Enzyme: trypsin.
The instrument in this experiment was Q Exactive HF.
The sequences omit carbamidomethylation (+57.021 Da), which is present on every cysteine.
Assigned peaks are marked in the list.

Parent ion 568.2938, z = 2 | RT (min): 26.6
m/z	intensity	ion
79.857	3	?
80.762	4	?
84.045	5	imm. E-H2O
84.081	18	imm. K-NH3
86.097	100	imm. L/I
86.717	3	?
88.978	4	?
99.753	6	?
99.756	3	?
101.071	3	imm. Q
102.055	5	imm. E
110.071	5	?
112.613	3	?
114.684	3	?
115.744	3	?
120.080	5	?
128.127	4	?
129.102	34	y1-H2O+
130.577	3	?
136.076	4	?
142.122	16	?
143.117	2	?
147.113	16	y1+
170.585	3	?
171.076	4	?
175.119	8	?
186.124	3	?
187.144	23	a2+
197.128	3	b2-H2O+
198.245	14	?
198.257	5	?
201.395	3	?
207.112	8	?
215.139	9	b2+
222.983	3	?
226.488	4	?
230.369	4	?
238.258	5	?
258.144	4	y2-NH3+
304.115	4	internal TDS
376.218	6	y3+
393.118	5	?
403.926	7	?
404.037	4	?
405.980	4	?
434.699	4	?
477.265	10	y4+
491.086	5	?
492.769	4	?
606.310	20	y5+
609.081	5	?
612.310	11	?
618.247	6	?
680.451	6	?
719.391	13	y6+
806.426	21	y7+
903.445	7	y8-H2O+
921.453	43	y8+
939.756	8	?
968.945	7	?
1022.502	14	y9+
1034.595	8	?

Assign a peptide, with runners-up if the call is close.
ITDSIETTQK [near certain]

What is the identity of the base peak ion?
That's imm. L/I at m/z 86.097, in other words the immonium ion of leucine or isoleucine.

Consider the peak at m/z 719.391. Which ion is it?
The ion observed at m/z 719.391 is y6+. It represents the last 6 residues (IETTQK), charge 1+.

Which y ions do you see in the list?
y1, y3, y4, y5, y6, y7, y8 and y9.

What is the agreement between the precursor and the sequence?
By calculation the m/z is 568.2957, which means an error of -3.3 ppm.